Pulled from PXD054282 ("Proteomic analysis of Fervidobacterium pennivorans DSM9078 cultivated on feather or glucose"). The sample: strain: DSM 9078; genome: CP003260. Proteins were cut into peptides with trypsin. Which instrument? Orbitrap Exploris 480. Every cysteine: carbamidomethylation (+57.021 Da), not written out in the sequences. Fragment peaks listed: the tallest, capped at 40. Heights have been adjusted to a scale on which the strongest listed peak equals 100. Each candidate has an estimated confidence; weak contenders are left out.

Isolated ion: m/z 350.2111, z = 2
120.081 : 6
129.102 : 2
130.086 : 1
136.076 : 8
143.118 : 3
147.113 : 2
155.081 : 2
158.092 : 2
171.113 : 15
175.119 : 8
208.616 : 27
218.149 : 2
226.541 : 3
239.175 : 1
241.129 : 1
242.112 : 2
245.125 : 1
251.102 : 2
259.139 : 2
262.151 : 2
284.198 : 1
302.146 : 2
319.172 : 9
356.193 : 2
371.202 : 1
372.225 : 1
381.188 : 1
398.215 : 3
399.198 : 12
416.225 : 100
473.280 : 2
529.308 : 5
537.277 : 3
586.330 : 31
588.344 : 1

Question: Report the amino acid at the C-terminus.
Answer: Arginine, R.

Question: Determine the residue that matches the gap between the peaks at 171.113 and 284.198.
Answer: Observed difference: 113.085. Matching residue: leucine or isoleucine (L/I). Residue mass: 113.084.

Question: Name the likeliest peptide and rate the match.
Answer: IGIPGSR
ID confidence: high
Close rivals: nothing close

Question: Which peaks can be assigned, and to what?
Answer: 143.118 -> a2+, 155.081 -> int(PG), 158.092 -> y1-NH3+, 171.113 -> b2+, 175.119 -> y1+, 208.616 -> y4++, 242.112 -> int(PGS), 245.125 -> y2-NH3+, 262.151 -> y2+, 284.198 -> b3+, 302.146 -> y3-NH3+, 319.172 -> y3+, 398.215 -> y4-H2O+, 399.198 -> y4-NH3+, 416.225 -> y4+, 529.308 -> y5+, 586.330 -> y6+